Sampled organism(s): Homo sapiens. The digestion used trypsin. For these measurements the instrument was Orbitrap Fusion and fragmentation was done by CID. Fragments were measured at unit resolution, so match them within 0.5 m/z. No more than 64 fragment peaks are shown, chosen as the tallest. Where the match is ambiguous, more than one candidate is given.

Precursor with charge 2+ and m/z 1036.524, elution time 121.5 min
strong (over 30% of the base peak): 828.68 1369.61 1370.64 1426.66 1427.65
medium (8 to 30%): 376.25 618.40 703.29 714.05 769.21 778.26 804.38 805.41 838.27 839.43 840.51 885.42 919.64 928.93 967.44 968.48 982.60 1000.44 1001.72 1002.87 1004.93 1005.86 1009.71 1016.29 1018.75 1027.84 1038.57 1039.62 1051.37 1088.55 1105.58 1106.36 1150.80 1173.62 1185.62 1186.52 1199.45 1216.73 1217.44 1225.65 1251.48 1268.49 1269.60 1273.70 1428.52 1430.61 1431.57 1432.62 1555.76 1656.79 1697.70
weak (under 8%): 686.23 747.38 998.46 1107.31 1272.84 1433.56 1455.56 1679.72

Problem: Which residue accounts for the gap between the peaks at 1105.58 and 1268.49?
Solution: The spacing comes out at 162.91. That corresponds to tyrosine (Y), residue mass 163.06.

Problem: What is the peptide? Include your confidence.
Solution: DTSITQGPSFAYGELEK[TMT6plex]
ID confidence: confident, 99%

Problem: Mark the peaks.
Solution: 376.25 is y1, 618.40 is y3, 686.23 is b7-17, 703.29 is b7, 714.05 is y11^2, 747.38 is y4, 804.38 is y5, 805.41 is y5 iso1, 828.68 is y13^2, 967.44 is y6, 1038.57 is y7, 1105.58 is b11, 1185.62 is y8, 1186.52 is y8 iso1, 1251.48 is b12-17, 1268.49 is b12, 1369.61 is y10, 1426.66 is y11, 1679.72 is b16-17

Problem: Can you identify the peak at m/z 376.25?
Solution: m/z 376.25 is assigned as y1, that is, the last residue (K), charge 1+.

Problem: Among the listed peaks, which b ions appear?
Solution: b7, b11 and b12.

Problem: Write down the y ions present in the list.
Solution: y1, y3, y4, y5, y6, y7, y8, y10, y11 and y13.